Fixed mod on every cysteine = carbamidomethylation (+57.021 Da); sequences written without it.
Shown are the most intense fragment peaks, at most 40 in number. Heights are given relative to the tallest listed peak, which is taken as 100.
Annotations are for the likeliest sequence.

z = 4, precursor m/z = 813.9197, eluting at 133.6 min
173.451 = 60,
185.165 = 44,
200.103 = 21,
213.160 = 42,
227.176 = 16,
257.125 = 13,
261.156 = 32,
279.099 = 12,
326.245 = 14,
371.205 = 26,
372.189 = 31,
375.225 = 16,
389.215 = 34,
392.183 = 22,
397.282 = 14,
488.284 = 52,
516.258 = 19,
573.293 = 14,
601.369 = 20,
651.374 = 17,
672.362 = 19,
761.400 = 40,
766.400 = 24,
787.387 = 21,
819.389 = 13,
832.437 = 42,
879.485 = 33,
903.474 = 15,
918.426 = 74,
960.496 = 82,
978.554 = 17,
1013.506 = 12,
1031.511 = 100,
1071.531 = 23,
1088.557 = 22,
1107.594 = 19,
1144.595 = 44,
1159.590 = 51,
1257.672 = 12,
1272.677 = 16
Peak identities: 261.16 = y2, 389.22 = y3, 488.28 = y4, 601.37 = y5, 761.40 = y6, 832.44 = y7, 903.47 = y8, 960.50 = y9, 1088.56 = y10, 1159.59 = y11, 1272.68 = y12, 573.29 = b5, 672.36 = b6, 787.39 = b7, 918.43 = b8, 1031.51 = b9, 516.26 = b9^2+, 1144.60 = b10, 1257.67 = b11, 371.21 = y3-H2O, 372.19 = y3-NH3, 1071.53 = y10-NH3, 1013.51 = b9-H2O, 185.17 = internal IV-CO, 200.10 = internal AQ, 213.16 = internal IV, 227.18 = internal II, 257.13 = internal AQG, 279.10 = internal DY, 392.18 = internal DYI
Call: ISKEDVDMIILATTTADYIAQGAACIVQNK (0.99)
Chemical formula: C140H234N36O48S2; Theoretical neutral mass: 3251.6418 Da; Precursor mass error: +2.4 ppm; Matched intensity: 81%; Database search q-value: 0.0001; Protein match: Beta-ketoacyl-[acyl-carrier-protein] synthase III (fabH, Q8RGX7); Precursor neutral mass: 3251.650 Da

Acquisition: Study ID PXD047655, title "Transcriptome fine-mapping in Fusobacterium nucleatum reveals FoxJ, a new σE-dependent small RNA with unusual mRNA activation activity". The sample analysed here came from Fusobacterium nucleatum subsp. nucleatum ATCC 23726. Digestion of the proteins employed trypsin. Note that the data were acquired on Orbitrap Fusion with HCD fragmentation.